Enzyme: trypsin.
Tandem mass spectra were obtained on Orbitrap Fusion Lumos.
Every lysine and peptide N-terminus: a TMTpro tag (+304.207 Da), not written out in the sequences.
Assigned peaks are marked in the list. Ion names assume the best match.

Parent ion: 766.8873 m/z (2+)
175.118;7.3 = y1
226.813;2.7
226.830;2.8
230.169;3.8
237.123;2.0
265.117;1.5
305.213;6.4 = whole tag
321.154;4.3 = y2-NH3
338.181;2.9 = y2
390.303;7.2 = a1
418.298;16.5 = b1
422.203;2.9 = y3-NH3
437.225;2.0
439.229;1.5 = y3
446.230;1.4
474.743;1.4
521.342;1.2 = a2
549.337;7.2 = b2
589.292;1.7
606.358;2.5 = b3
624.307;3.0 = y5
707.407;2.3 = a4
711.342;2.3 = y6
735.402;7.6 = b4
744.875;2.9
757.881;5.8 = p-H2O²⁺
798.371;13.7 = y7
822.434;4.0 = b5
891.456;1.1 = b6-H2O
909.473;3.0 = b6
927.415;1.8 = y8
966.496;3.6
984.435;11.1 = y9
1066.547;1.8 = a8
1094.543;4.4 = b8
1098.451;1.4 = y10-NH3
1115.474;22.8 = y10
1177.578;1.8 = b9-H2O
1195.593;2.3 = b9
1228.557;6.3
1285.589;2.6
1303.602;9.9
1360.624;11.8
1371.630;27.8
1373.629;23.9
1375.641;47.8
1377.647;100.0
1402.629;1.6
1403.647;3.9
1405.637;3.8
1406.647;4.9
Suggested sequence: LMGESSGQTYR
Assignment confidence: 99%
Mods: only the fixed ones
Bond coverage: 9 of 10
Neutral mass: 1531.760 Da